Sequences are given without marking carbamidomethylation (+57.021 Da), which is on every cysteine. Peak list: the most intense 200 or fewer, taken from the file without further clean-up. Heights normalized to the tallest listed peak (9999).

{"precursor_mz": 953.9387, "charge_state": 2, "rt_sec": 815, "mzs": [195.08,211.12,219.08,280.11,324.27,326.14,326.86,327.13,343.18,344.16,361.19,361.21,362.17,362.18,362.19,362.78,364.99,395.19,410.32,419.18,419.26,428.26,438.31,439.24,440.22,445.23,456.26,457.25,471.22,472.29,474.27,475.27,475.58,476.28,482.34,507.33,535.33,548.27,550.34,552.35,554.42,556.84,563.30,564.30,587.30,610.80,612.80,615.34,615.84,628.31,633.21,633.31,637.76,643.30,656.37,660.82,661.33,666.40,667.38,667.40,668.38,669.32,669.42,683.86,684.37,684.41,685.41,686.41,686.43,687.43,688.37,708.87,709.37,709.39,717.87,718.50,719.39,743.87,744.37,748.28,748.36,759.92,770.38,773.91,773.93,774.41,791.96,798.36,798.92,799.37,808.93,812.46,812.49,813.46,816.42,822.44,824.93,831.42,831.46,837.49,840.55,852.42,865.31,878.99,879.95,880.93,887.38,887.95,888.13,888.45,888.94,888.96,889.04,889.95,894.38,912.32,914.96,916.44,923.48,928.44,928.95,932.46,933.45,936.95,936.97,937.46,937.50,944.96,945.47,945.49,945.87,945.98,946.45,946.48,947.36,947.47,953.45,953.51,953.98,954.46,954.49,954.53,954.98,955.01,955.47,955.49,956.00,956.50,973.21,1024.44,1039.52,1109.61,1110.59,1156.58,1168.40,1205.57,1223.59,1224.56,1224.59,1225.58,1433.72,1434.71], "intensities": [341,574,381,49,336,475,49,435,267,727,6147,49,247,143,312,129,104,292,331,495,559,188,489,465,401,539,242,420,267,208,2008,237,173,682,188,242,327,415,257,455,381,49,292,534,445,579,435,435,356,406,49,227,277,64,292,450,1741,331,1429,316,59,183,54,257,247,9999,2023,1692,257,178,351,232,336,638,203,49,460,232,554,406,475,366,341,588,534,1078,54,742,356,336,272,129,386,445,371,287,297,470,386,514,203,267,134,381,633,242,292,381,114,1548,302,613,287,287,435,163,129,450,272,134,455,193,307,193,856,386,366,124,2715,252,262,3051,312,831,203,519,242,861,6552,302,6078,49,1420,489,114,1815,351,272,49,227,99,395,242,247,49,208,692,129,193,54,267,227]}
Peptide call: TDIDSEHPEAQPLLNNN
Confidence: confident
Modified residues: none
Formula: C79H123N23O32
Monoisotopic mass: 1905.8704 Da
Error: -4.0 ppm
Matched intensity: 32%
Cleavages seen: 9 of 16
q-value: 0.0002
Organism: Saccharomyces cerevisiae
Residues whose order the peaks leave open: T1-D4, S5-E6, P8-E9
Interpreted peaks:
y3-H2O: 343.18
y3-NH3: 344.16
y3: 361.19
b4: 445.23
y4-H2O: 456.26
y4-NH3: 457.25
y4: 474.27
y4 isotope: 475.27
y5: 587.30
a6: 633.31
b6: 661.33
y6-H2O: 666.40
y6-NH3: 667.38
y6: 684.41
y6 isotope: 685.41
a7: 770.38
b7: 798.36
y7: 812.49
b9: 1024.44
y10: 1109.61
y10 isotope: 1110.59
b11-H2O: 1205.57
b11: 1223.59
b11 isotope: 1224.56
b13: 1433.72
b13 isotope: 1434.71

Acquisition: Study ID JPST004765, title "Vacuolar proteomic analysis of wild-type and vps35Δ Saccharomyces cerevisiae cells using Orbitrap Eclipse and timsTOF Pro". Taxonomy: Saccharomyces cerevisiae. Experimental condition: strain: BY4741; material: isolated vacuoles; genotype: wild type; time: stationary phase. Enzyme used for proteolysis: trypsin. MS2 resolution: low (0.5 m/z tolerance).